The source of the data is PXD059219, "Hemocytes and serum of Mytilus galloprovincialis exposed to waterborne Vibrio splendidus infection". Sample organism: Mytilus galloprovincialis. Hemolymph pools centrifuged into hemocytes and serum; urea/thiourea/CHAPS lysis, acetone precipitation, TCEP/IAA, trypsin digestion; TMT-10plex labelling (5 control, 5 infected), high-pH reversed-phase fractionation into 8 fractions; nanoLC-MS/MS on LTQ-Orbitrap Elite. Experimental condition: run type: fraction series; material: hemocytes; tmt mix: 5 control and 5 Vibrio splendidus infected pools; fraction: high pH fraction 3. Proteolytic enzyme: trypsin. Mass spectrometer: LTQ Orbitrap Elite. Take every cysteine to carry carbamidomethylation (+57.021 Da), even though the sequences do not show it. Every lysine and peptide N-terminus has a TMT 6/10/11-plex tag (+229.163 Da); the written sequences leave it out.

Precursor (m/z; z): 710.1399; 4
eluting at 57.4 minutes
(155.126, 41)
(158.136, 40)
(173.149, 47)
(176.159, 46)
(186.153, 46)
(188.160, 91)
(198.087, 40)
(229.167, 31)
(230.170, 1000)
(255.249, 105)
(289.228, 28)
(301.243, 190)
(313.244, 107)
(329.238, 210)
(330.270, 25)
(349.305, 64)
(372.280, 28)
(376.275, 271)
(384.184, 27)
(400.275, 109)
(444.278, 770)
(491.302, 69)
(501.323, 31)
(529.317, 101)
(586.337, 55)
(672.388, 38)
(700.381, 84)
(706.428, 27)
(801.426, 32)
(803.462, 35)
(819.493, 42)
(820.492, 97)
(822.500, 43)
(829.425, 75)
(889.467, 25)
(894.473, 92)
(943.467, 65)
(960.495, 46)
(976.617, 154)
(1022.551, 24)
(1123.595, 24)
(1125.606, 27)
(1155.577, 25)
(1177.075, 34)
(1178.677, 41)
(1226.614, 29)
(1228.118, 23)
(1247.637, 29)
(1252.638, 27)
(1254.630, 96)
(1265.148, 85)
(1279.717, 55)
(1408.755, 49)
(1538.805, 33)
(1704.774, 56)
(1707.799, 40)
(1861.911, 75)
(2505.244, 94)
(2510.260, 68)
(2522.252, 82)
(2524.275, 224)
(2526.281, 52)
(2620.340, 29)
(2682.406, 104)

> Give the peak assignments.
mz,ion
376.28,y1 +K
491.30,y2 +D
976.62,y4 +QK
1178.68,y6 +SD
1279.72,y7 +T
1408.76,y8 +E
329.24,b1 +V
400.28,b2 +A
529.32,b3 +E
586.34,b4 +G
700.38,b5 +N
829.43,b6 +E
943.47,b7 +N
1861.91,b13
301.24,a1
372.28,a2
501.32,a3
672.39,a5
801.43,a6
230.17,tag ion

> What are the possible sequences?
VAEGNENKEETSDQKDK - 99%

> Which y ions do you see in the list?
y1, y2, y4, y6, y7 and y8.

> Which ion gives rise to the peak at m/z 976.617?
m/z 976.617 is due to y4, that is, the last 4 residues (QKDK), charge 1+.

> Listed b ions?
b1, b2, b3, b4, b5, b6, b7 and b13.

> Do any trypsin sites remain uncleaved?
It contains 2, located after K8 and K15.